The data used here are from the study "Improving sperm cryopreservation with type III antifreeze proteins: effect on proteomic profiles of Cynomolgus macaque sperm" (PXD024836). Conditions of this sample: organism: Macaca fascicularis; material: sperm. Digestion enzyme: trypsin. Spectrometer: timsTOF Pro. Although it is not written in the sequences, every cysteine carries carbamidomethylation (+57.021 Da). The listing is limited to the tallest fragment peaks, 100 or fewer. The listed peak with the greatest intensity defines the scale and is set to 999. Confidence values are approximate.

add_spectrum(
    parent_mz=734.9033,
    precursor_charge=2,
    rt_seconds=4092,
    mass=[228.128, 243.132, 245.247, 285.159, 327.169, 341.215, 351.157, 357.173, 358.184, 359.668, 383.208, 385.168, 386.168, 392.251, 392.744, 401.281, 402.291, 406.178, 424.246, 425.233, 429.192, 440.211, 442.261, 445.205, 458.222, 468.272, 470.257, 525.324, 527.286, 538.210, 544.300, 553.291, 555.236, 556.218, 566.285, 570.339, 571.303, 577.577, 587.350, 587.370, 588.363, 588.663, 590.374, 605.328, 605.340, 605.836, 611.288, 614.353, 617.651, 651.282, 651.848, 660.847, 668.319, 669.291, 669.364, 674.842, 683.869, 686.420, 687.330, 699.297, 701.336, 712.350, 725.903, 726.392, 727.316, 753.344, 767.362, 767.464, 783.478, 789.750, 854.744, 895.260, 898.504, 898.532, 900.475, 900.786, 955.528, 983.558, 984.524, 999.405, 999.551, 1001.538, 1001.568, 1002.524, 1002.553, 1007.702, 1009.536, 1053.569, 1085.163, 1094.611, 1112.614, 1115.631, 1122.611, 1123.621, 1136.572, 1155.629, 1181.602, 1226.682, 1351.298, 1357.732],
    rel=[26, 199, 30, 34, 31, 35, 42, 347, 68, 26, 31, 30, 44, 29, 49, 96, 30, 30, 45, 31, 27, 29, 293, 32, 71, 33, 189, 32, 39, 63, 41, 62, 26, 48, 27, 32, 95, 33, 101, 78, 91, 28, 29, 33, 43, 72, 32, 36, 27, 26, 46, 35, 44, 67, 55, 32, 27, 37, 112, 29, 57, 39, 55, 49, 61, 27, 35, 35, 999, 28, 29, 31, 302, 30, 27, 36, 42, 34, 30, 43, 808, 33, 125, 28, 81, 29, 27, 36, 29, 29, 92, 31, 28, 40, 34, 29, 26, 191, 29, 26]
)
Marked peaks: b2 = 243.13, b3 = 357.17, y6^2 = 392.25, y3 = 401.28, a4 = 442.26, ENIT internal = 458.22, b4 = 470.26, b5-H2O = 553.29, y4-NH3 = 570.34, b5 = 571.30, y4 = 587.37, y10-NH3^2 = 605.34, b6-H2O = 668.32, b6-NH3 = 669.29, y11-H2O^2 = 669.36, y5 = 686.42, precursor-H2O^2 = 725.90, precursor-NH3^2 = 726.39, y6 = 783.48, y7 = 898.50, y8 = 999.55, y9-H2O = 1094.61, y9 = 1112.61, b10 = 1181.60, y10 = 1226.68
Rank 1: LENITDPVWLLR
Assignment confidence: near certain, 99%
Chemical formula: C68H109N17O19
Explained intensity: 59%
Bonds covered: 9 of 11
Precursor neutral mass: 1467.792 Da